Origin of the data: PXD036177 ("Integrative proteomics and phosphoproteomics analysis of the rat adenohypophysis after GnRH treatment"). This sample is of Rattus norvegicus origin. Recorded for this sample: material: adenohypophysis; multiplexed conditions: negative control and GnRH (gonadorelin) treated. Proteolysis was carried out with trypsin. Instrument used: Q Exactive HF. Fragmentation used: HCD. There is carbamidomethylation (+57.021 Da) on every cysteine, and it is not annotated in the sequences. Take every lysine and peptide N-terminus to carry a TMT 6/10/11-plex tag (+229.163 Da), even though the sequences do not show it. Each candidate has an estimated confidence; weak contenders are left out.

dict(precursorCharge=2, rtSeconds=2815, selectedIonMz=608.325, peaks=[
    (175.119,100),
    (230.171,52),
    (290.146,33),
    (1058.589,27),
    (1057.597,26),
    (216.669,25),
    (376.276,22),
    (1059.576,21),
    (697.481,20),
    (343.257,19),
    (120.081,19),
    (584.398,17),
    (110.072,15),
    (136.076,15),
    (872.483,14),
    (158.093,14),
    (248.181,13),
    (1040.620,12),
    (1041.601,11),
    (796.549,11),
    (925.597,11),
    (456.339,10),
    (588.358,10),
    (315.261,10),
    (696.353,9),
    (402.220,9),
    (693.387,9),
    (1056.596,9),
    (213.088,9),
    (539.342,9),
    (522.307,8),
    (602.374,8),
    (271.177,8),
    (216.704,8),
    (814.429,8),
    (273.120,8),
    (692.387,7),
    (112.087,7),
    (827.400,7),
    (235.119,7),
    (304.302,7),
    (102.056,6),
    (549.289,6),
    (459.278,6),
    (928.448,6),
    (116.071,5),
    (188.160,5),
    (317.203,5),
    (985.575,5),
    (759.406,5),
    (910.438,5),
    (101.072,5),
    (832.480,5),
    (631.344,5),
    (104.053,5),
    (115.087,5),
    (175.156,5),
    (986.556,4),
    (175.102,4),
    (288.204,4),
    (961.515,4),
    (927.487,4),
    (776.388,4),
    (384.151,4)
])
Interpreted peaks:
y1 +R 175.119
y2 +L 288.204
y6 814.429
b2 +GD 402.220
b3 +F 549.289
b4 +F 696.353
b5 +M 827.400
b6 +T 928.448
y1-NH3 158.093
y2-NH3 271.177
b6-H2O 910.438
Imm-M 104.053
Imm-R-NH3 112.087
Imm-F 120.081
cleaved tag 230.171
Proposed sequence: GDFFMTLR [99%]
Molecular formula: C53[13C]4H87N12[15N]O14S
Calculated monoisotopic mass: 1214.6321 Da
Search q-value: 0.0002
Protein match: Vacuolar protein sorting-associated protein 16 homolog (Vps16, A6HQ90)
Stretches of unproven order: G1-D2
Looks chimeric with: LLQLVEDR, charge 2, m/z 607.87; its peaks: y2 290.146, b2 456.339, b3 584.398, y5 631.344, b4 697.481, y6 759.406, b5 796.549, y7 872.483, b6 925.597, b7 1040.620